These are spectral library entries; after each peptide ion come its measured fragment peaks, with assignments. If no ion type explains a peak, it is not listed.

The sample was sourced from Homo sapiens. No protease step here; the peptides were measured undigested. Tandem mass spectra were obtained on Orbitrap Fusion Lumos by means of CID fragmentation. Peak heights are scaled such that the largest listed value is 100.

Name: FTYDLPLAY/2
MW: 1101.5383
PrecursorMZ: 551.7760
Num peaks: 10
182.081 10 y1
253.118 4 y2
463.255 100 y4
527.212 2 b4
576.336 1 y5
622.286 13 b5-18
640.298 81 b5
850.435 8 b7
903.461 2 b8-18
921.472 32 b8
Confidence in the match: almost certain, 99%

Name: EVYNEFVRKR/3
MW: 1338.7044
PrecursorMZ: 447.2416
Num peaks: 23
136.076 15 Imm-Y
175.119 4 y1
201.123 3 a2
211.108 6 b2-18
229.118 1 b2
230.161 2 y3(2+)
278.113 7 internal YN
279.695 4 y4(2+)
353.229 25 y5(2+)
371.205 79 y8(3+)
374.171 7 b3-18
407.156 2 internal YNE
408.745 7 y6-18(2+)
417.751 36 y6(2+)
441.238 12 prec-18(3+)
465.766 4 y7-18(2+)
466.259 26 y7-17(2+)
474.772 100 y7(2+)
488.213 2 b4-18
547.297 2 y8-18(2+)
547.791 29 y8-17(2+)
556.304 92 y8(2+)
617.257 6 b5-18
Confidence in the match: almost certain, 99%

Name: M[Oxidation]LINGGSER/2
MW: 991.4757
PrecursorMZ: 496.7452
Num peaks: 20
175.118 2 y1
197.128 4 b2-64
233.131 26 a2
261.126 33 b2
310.212 2 b3-64
346.215 2 a3
356.200 1 b3-18
374.210 61 b3
391.193 3 y3
424.254 1 b4-64
448.213 6 y4
464.745 35 prec-64(2+)
505.235 26 y5
545.275 2 b5
601.270 1 y6-18
602.252 6 y6-17
619.279 100 y6
715.338 10 y7-17
732.363 67 y7
845.444 2 y8
Confidence in the match: almost certain, 99%

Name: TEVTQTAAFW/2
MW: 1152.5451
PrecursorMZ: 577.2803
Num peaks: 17
205.097 40 y1
330.166 17 b3
352.165 63 y2
423.202 46 y3
494.241 34 y4
541.264 6 b5-18
559.273 50 b5
595.288 54 y5
660.319 26 b6
713.347 18 b7-18
723.344 11 y6
731.356 52 b7
784.380 21 b8-18
802.395 59 b8
824.393 16 y7
931.452 36 b9-18
949.463 100 b9
Confidence in the match: almost certain, 99%

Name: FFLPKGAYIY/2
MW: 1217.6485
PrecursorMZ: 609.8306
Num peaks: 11
182.081 10 y1
267.149 35 a2
295.144 46 b2
295.164 9 y2
408.228 27 b3
519.295 28 b9(2+)
630.363 11 internal PKGAYI
690.398 4 b6
761.434 6 b7
811.435 100 y7
1037.582 76 b9
Confidence in the match: almost certain, 99%